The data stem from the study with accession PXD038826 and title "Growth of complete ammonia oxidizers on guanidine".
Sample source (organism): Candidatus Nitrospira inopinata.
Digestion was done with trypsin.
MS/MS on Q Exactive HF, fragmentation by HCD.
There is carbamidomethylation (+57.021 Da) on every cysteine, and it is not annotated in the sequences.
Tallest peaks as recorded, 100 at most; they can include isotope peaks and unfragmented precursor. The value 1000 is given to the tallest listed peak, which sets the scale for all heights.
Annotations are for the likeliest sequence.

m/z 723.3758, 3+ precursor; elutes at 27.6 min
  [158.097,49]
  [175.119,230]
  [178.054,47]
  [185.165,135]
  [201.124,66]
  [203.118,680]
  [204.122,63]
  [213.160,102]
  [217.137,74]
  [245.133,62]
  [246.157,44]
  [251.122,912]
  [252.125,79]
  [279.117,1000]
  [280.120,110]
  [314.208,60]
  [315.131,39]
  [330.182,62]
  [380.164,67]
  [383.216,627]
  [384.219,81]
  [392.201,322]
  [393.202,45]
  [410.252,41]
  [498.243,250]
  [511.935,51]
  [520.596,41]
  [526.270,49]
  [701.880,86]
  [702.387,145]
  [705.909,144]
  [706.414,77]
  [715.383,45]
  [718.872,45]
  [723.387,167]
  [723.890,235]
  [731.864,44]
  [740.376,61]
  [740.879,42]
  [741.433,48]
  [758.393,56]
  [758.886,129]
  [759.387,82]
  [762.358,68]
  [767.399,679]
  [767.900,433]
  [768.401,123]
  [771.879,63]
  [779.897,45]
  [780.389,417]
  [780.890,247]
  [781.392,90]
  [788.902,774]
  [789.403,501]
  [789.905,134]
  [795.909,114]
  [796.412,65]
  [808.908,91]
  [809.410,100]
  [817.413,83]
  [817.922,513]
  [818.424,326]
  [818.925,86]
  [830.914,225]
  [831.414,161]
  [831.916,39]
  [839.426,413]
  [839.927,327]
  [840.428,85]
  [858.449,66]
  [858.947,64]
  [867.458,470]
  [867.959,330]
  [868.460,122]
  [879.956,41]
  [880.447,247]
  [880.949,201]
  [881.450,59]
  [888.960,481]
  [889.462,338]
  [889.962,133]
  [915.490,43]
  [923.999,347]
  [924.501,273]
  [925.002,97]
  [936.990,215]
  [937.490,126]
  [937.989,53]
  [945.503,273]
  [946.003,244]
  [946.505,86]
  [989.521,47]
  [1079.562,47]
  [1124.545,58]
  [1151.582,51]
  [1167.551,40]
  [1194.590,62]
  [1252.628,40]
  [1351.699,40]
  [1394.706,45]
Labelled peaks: 175.12 [y1]; 185.17 [internal-IV-CO]; 201.12 [internal-VT]; 213.16 [internal-IV]; 217.14 [internal-MI-CO]; 245.13 [internal-MI]; 246.16 [y2]; 251.12 [a2]; 252.13 [a2 isotope]; 279.12 [b2]; 280.12 [b2 isotope]; 314.21 [internal-IVT]; 383.22 [y3]; 384.22 [y3 isotope]; 392.20 [b3]; 393.20 [b3 isotope]; 410.25 [internal-PGVR]; 498.24 [y4]; 731.86 [y14-NH3++]; 740.38 [y14++]; 740.88 [y14++ isotope]; 779.90 [y15-H2O++]; 780.39 [y15-NH3++]; 780.89 [y15-NH3++ isotope]; 781.39 [y15-NH3++ 2nd isotope]; 788.90 [y15++]; 789.40 [y15++ isotope]; 789.91 [y15++ 2nd isotope]; 830.91 [y16-NH3++]; 831.41 [y16-NH3++ isotope]; 831.92 [y16-NH3++ 2nd isotope]; 839.43 [y16++]; 839.93 [y16++ isotope]; 840.43 [y16++ 2nd isotope]; 879.96 [y17-H2O++]; 880.45 [y17-NH3++]; 880.95 [y17-NH3++ isotope]; 881.45 [y17-NH3++ 2nd isotope]; 888.96 [y17++]; 889.46 [y17++ isotope]; 889.96 [y17++ 2nd isotope]; 936.99 [y18-NH3++]; 937.49 [y18-NH3++ isotope]; 937.99 [y18-NH3++ 2nd isotope]; 945.50 [y18++]; 946.00 [y18++ isotope]; 946.51 [y18++ 2nd isotope]; 1167.55 [y11]
Likeliest peptide: FMIVTPGVRPAGK[Carbamyl]GTDDHAR
P(correct): 0.75